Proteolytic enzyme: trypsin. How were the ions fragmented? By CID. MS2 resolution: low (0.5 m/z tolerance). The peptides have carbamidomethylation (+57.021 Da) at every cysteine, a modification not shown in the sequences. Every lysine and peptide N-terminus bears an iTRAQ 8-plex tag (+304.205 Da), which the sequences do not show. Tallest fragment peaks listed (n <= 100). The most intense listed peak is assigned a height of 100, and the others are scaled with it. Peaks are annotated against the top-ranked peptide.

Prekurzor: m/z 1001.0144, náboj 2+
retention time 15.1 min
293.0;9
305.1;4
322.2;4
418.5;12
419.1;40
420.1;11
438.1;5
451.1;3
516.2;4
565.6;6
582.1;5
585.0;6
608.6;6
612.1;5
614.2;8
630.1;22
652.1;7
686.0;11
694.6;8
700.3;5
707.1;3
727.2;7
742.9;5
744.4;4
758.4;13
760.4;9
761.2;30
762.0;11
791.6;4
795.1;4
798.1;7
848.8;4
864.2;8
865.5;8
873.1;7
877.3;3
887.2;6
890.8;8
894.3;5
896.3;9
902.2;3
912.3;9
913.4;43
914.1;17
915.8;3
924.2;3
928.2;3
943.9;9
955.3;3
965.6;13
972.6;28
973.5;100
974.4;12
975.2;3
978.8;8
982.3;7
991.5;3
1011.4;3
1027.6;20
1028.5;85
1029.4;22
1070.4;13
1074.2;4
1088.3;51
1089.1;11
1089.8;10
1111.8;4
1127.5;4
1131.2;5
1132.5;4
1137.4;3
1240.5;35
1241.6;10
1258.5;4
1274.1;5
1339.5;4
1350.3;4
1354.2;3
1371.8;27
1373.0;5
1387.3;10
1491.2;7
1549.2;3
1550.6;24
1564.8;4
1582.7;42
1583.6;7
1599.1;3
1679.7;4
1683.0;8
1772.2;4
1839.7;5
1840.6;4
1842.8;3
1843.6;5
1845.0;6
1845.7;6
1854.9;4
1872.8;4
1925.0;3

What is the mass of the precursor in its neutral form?
2000.014 Da [(m/z − 1.00728) × 2].

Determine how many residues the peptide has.
12 residues long.

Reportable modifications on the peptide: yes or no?
No reportable modification.

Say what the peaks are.
451.1  y1 +K
614.2  y2 +Y
761.2  y3 +F
973.5  y5 +PD
1088.3  y6 +D
1371.8  y9 +PAD
1582.7  y11 +PN
419.1  b1 +N
516.2  b2 +P
630.1  b3 +N
727.2  b4 +P
913.4  b6 +AD
1028.5  b7 +D
1240.5  b9 +PD
1550.6  b11 +FY
744.4  y3-NH3
1070.4  y6-H2O
896.3  b6-NH3
1011.4  b7-NH3
420.1  b1 isotope
974.4  y5 isotope
1029.4  b7 isotope
1241.6  b9 isotope
1373.0  y9 isotope
1583.6  y11 isotope

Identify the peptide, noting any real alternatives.
NPNPADDPDFYK - firm

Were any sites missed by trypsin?
Zero missed sites.

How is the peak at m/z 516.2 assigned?
m/z 516.2, ion b2, the first 2 residues (NP), charge 1+.